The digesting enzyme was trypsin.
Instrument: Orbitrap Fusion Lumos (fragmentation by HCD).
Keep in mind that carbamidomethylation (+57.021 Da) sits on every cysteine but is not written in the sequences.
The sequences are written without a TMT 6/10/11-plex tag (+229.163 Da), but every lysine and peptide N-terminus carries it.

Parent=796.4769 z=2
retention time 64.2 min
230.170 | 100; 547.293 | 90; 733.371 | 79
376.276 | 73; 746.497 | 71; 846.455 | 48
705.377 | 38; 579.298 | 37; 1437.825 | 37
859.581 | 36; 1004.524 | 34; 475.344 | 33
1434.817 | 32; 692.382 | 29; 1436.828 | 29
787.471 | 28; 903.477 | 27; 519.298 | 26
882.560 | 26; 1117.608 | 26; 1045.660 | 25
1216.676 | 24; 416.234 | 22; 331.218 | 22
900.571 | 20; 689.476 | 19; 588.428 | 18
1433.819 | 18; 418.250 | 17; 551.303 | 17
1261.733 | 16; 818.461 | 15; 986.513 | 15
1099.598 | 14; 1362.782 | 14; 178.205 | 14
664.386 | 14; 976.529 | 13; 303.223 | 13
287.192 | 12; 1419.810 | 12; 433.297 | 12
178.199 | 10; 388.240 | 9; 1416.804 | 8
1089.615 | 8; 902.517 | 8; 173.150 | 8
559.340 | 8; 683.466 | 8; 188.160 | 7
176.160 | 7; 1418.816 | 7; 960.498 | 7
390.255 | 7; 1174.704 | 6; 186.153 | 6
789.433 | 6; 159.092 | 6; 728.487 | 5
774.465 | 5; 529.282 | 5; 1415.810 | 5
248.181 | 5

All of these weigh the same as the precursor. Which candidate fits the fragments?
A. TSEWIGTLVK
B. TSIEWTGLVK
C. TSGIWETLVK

A: TSEWIGTLVK. Match counts for b and y ions: 18 for A, 12 for B and 13 for C.

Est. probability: 99%
Identified fragments:
159.092 → immonium W
230.170 → intact tag
303.223 → a1
331.218 → b1
376.276 → y1
390.255 → a2
418.250 → b2
475.344 → y2
519.298 → a3
529.282 → b3-H2O
547.293 → b3
588.428 → y3
689.476 → y4
705.377 → a4
728.487 → y5-H2O
733.371 → b4
746.497 → y5
787.471 → parent-H2O^2
818.461 → a5
846.455 → b5
859.581 → y6
903.477 → b6
976.529 → a7
986.513 → b7-H2O
1004.524 → b7
1045.660 → y7
1089.615 → a8
1099.598 → b8-H2O
1117.608 → b8
1174.704 → y8
1216.676 → b9
1261.733 → y9